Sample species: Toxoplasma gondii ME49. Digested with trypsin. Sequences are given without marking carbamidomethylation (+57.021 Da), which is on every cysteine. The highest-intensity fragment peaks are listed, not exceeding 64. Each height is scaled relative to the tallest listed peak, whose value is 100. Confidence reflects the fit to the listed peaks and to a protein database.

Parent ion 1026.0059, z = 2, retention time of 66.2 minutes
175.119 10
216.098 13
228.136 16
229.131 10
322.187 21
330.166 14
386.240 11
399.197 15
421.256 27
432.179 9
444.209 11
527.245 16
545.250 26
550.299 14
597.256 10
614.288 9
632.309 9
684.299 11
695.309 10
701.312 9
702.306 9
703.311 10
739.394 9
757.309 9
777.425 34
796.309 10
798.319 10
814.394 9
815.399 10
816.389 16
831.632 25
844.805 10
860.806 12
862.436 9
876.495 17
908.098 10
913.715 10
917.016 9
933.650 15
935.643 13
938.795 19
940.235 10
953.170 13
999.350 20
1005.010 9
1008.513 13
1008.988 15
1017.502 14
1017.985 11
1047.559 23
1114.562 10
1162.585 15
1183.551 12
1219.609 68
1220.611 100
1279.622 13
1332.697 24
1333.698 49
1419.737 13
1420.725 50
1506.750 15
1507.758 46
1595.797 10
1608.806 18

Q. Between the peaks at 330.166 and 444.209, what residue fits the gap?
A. Gap 114.043: asparagine (N), residue mass 114.043.

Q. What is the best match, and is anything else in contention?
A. TDLNTSSLGDGNVNLEVFR - 99%

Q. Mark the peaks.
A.
175.119  y1+
322.187  y2+
330.166  b3+
421.256  y3+
444.209  b4+
527.245  b5-H2O+
550.299  y4+
701.312  b7-H2O+
777.425  y6+
814.394  b8-H2O+
876.495  y7+
1017.502  p-NH3++
1047.559  y9+
1162.585  y10+
1219.609  y11+
1220.611  y11+ isotope
1332.697  y12+
1506.750  y14+

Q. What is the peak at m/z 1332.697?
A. For m/z 1332.697, the assignment is y12+: the last 12 residues (LGDGNVNLEVFR), charge 1+.

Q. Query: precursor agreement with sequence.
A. Calculation gives m/z 1026.0056, hence an error of +0.3 ppm.